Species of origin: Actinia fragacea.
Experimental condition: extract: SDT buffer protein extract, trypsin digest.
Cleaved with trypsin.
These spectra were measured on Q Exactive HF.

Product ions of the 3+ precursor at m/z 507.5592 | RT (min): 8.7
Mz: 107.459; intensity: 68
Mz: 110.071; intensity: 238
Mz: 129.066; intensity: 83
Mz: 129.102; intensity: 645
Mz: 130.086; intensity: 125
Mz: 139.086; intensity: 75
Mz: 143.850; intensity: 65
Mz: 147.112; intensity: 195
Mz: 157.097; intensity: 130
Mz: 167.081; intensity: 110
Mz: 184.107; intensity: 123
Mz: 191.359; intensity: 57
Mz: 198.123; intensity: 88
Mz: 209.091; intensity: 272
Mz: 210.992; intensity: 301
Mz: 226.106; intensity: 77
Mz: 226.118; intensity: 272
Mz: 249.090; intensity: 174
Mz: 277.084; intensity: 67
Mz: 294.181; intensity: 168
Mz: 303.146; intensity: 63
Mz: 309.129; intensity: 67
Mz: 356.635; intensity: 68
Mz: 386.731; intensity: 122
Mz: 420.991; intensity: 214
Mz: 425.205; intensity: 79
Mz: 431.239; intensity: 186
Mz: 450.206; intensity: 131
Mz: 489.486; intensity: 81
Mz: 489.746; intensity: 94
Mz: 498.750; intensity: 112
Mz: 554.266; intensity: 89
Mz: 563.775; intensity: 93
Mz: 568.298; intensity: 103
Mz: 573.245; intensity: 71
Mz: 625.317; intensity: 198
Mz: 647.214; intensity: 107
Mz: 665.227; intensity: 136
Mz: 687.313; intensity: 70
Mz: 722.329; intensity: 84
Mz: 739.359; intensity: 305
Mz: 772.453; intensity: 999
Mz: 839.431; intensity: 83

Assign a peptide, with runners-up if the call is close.
M[Oxidation]TM[Oxidation]EGTVNGHHFK
Posterior probability: 0.99

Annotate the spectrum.
ion	m/z
imm H	110.071
y1-H2O	129.102
y1-NH3	130.086
y1	147.112
b2	249.090
y2	294.181
internal NGH	309.129
y3	431.239
y9-H2O²⁺	489.746
y9²⁺	498.750
y10-H2O²⁺	554.266
y4	568.298
y5	625.317
b6-H2O	665.227
y12²⁺	687.313
y6-NH3	722.329
y6	739.359

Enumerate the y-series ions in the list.
y1, y2, y3, y4, y5, y6, y9 and y12.

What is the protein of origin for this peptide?
GFP-like non-fluorescent chromoprotein FP595 (LOC116302120, A0A6P8ILA5, Actinia tenebrosa), residues 13 to 25 (other genes whose proteins hold it: 5).

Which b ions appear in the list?
b2.

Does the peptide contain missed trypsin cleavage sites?
None present.